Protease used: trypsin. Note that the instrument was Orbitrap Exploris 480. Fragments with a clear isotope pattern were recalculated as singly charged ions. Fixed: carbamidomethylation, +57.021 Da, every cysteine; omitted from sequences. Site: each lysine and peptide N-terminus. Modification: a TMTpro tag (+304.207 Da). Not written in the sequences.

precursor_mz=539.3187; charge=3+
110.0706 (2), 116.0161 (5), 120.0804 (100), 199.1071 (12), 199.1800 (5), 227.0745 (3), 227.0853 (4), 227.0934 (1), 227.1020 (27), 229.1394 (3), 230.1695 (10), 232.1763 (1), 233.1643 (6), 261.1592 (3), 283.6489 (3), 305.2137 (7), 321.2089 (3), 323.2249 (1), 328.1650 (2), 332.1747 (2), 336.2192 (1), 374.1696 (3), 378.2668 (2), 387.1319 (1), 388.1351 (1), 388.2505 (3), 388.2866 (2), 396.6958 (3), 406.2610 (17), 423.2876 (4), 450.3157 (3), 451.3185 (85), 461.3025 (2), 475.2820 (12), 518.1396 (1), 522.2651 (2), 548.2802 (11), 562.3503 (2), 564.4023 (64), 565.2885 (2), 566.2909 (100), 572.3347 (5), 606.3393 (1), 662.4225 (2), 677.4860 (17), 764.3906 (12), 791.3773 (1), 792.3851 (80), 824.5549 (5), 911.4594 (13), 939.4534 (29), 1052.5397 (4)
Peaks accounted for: 451.3185 = y1 +K; 564.4023 = y2 +I; 677.4860 = y3 +L; 824.5549 = y4 +F; 406.2610 = b1 +T; 566.2909 = b2 +C; 792.3851 = b4 +PE; 939.4534 = b5 +F; 1052.5397 = b6 +L; 548.2802 = b2-H2O; 378.2668 = a1; 764.3906 = a4; 911.4594 = a5; 199.1071 = internal PE-CO; 227.1020 = internal PE; 233.1643 = internal FL-CO; 261.1592 = internal FL; 374.1696 = internal PEF; 387.1319 = internal CPE; 120.0804 = imm. F; 305.2137 = whole tag
Sequence: TCPEFLIK - confident, 99%
Theoretical neutral mass: 1614.9300 Da
Backbone bonds with an ion: 6 of 7
Residues the ladder does not order: P3-E4